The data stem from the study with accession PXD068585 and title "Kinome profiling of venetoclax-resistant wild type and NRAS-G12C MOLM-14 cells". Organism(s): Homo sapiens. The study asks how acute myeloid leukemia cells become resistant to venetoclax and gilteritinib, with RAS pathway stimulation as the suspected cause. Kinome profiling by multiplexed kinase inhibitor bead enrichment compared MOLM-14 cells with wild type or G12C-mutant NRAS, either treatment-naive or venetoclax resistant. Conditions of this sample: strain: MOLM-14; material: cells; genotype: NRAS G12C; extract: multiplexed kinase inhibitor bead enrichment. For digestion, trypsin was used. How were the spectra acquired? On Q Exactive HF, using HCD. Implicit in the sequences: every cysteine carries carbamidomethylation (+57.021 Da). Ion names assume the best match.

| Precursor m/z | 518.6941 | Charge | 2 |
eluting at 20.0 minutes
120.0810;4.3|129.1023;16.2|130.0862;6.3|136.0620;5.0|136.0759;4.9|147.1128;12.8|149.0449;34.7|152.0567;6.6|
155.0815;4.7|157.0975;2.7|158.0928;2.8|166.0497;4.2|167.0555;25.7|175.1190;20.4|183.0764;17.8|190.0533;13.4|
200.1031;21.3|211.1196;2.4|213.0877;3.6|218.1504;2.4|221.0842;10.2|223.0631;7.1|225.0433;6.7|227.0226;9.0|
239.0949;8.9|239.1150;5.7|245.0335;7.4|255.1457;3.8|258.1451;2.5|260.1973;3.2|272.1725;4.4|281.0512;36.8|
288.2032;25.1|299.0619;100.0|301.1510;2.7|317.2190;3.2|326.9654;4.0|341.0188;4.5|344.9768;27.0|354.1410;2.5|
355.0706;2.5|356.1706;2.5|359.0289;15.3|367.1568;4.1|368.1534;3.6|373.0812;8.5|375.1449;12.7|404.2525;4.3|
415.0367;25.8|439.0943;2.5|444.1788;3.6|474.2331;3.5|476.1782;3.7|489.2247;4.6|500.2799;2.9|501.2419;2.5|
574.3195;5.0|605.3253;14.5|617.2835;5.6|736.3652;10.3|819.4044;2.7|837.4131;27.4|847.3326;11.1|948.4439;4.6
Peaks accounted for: 175.1190 y1 +R; 272.1725 y2 +P; 489.2247 y4 +GC; 617.2835 y5 +Q; 847.3326 y7 +DD; 190.0533 b1 +[Acetyl]-M[Oxidation]; 158.0928 y1-NH3; 255.1457 y2-NH3
Possible identities:
#1 [Acetyl]-M[Oxidation]DDQGCPR [fairly high, 90%]
Elemental formula: C38H61N13O17S2; Monoisotopic mass: 1035.3750 Da; Error: -1.3 ppm; Intensity explained: 10%; Backbone bonds with an ion: 5 of 7; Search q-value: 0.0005; Source protein: CDK-activating kinase assembly factor MAT1 (MNAT1, P51948); Location: 1-8; Order not shown by the fragments: G5-C6